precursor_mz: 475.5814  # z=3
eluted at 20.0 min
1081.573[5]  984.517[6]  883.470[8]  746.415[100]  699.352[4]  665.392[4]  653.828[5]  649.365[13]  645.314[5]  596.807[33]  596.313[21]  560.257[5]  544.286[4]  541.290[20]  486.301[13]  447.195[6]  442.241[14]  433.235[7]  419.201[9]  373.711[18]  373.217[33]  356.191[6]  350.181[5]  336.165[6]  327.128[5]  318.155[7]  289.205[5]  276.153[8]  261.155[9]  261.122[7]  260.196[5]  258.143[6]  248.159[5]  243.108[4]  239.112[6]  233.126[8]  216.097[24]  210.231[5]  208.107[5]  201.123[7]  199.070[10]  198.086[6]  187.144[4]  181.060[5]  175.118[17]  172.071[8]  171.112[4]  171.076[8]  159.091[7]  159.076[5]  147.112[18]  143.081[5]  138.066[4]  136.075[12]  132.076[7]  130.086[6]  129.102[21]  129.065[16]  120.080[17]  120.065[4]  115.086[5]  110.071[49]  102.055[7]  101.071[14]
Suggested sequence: TNQPTHPYLPTR 99%
Calculated monoisotopic mass: 1423.7208 Da | Share of listed intensity explained: 66% | Cleavages seen: 9 of 11 | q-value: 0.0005 | From protein: Uncharacterized protein LOC116305672 (LOC116305672, A0A6P8IWP5) | Observed mass: 1423.722 Da | Stretches of unproven order: T1-N2, P10-T11
Explained peaks:
101.07	immonium Q
110.07	immonium H
136.08	immonium Y
175.12	y1
198.09	b2-H2O
199.07	b2-NH3
216.10	b2
233.13	internal-PY-CO
239.11	internal-TH
243.11	internal-NQ
261.12	internal-PY
318.16	internal-PTH-H2O
327.13	b3-NH3
336.17	internal-PTH
356.19	y3-NH3
373.22	y3
373.71	y6 2+
433.24	y7-H2O 2+
442.24	y7 2+
486.30	y4
541.29	y9 2+
596.31	y10-H2O 2+
596.81	y10-NH3 2+
649.37	y5
653.83	y11-NH3 2+
746.42	y6
883.47	y7
984.52	y8
1081.57	y9

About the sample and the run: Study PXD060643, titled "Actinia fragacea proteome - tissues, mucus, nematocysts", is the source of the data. In terms of species, the sample is from Actinia fragacea. Recorded for this sample: extract: SDT buffer protein extract, trypsin digest. Cleavage enzyme: trypsin. Instrument: Q Exactive HF.